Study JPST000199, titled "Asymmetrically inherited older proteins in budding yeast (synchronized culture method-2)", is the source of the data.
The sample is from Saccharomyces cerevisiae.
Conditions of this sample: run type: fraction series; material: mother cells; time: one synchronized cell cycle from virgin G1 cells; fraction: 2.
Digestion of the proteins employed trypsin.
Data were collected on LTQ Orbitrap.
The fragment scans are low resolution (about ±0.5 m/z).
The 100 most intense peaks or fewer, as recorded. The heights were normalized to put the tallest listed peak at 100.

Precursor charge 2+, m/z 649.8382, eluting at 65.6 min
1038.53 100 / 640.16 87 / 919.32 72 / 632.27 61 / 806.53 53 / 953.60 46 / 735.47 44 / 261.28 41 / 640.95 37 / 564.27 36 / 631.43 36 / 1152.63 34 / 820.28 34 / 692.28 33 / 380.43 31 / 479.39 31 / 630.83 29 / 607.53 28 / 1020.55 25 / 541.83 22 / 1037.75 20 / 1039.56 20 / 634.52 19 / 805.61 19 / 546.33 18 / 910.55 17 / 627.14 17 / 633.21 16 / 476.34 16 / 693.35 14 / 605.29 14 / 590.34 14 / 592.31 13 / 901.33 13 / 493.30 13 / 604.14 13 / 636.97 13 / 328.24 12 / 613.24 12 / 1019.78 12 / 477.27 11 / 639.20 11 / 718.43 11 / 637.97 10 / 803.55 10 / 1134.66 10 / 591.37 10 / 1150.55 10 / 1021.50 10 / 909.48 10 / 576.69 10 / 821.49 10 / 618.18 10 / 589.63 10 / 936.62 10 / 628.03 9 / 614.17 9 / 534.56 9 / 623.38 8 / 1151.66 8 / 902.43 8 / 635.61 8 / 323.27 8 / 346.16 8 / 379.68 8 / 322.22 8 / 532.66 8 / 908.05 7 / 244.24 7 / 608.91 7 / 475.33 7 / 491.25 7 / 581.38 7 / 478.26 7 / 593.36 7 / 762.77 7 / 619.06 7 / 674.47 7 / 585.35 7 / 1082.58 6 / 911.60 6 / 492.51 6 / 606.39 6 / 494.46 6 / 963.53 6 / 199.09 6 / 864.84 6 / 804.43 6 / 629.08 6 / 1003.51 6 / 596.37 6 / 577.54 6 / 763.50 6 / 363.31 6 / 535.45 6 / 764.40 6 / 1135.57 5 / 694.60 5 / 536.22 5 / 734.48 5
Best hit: DTEFAQQVLNK(+6)
Est. probability: 99%
Not ruled out: none found
Calculated monoisotopic mass: 1297.6610 Da
Precursor error: +0.7 ppm
Matched intensity: 32%
Organism: Saccharomyces cerevisiae
Observed mass: 1297.662 Da
Residues whose order the peaks leave open: D1-T2, L9-K11
What each peak is:
- 199.09: b2-18
- 328.24: b3-18
- 346.16: b3
- 363.31: y3-17
- 380.43: y3
- 475.33: b4-18
- 479.39: y4
- 493.30: b4
- 541.83: y9^2
- 546.33: b5-18
- 564.27: b5
- 607.53: y5
- 692.28: b6
- 693.35: b6+i
- 718.43: y6-17
- 735.47: y6
- 806.53: y7
- 820.28: b7
- 919.32: b8
- 953.60: y8
- 1082.58: y9